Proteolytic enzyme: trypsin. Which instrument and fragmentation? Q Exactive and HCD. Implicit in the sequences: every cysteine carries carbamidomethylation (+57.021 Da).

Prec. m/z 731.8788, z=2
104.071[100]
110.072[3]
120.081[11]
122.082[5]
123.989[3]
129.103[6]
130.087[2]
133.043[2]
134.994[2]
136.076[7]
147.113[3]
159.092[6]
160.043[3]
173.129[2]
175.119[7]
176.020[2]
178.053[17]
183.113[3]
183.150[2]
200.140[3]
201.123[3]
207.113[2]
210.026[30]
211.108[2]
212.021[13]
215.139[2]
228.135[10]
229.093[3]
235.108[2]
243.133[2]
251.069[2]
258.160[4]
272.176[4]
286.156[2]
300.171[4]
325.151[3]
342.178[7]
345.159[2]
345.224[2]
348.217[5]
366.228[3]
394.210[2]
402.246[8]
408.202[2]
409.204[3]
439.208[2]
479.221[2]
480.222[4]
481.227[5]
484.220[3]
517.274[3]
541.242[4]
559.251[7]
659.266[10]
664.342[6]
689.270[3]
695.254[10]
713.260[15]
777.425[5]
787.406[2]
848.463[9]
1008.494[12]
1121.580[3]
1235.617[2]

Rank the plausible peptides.
1. LNNLCAIFDINR (0.99)

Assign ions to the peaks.
immonium F at 120.081 | immonium C(cam) at 133.043 | y1 at 175.119 | a2 at 200.140 | b2-NH3 at 211.108 | b2 at 228.135 | b3-NH3 at 325.151 | b3 at 342.178 | internal LCA at 345.159 | y3 at 402.246 | y4 at 517.274 | y5 at 664.342 | y6 at 777.425 | y7 at 848.463 | y8 at 1008.494 | y9 at 1121.580 | y10 at 1235.617